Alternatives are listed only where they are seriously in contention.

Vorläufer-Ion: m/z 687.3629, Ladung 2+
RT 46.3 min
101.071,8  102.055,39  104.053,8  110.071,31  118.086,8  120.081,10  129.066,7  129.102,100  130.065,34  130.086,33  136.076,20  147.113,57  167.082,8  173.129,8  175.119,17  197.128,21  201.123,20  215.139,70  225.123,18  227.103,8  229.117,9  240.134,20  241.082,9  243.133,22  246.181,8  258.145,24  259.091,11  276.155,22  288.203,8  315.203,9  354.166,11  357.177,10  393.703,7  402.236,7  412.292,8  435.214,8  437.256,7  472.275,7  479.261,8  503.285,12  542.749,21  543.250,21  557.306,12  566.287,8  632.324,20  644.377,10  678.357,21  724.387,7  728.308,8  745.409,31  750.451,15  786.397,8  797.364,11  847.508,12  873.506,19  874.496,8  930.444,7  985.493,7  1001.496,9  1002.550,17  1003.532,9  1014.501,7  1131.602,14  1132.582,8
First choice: ELEEKIENLEK
ID confidence: 0.99
Formula: C59H100N14O23; Calculated monoisotopic mass: 1372.7086 Da; Precursor error: +1.9 ppm; Share of listed intensity explained: 55%; Bonds covered: 9 of 10; Organism: Homo sapiens
Assigned peaks: 129.102 -> y1-H2O; 215.139 -> a2; 147.113 -> y1; 102.055 -> a1; 130.086 -> y1-NH3; 745.409 -> y6; 258.145 -> y2-H2O; 243.133 -> b2; 276.155 -> y2; 678.357 -> prec-H2O++; 632.324 -> y5; 873.506 -> y7; 225.123 -> b2-H2O; 1002.550 -> y8; 1131.602 -> y9; 503.285 -> y4; 354.166 -> b3-H2O; 259.091 -> int(EE); 357.177 -> int(IEN); 241.082 -> int(EE-H2O); 437.256 -> y7++; 724.387 -> b6-H2O; 985.493 -> b8

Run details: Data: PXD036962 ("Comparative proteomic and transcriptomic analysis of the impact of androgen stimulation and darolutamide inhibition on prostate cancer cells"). The sample analysed here came from Homo sapiens. The sample: strain: VCaP; material: prostate cancer cell line. The protease used was trypsin. Spectra from Q Exactive Plus, fragmentation method HCD.